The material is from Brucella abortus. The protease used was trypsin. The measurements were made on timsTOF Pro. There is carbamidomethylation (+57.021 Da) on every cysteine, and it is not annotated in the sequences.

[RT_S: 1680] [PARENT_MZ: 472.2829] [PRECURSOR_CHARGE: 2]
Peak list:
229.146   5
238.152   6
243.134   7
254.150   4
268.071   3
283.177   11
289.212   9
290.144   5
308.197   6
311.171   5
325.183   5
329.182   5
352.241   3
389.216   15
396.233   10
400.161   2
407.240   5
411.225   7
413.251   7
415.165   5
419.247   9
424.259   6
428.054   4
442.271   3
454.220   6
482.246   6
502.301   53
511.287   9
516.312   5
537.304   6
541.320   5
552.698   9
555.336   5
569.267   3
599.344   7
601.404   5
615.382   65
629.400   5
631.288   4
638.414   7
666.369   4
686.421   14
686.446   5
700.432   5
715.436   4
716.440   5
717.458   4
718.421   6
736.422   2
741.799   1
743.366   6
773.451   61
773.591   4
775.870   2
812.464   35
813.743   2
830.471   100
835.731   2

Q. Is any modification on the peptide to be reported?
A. None to report.

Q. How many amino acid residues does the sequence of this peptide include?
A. Number of residues: 9.

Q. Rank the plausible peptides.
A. IGSALLVDR, 99%

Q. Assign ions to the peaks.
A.
mz,ion
290.144,y2+
308.197,y5++
311.171,b4-H2O+
329.182,b4+
389.216,y3+
424.259,b5-H2O+
442.271,b5+
502.301,y4+
615.382,y5+
686.421,y6+
773.451,y7+
812.464,y8-H2O+
830.471,y8+

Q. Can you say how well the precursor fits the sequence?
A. That is an error of +1.5 ppm, since the calculated m/z is 472.2822.

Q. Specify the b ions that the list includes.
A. b4 and b5.

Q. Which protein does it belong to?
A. Glutamate 5-kinase (proB, Q57B46), residues 15 to 23.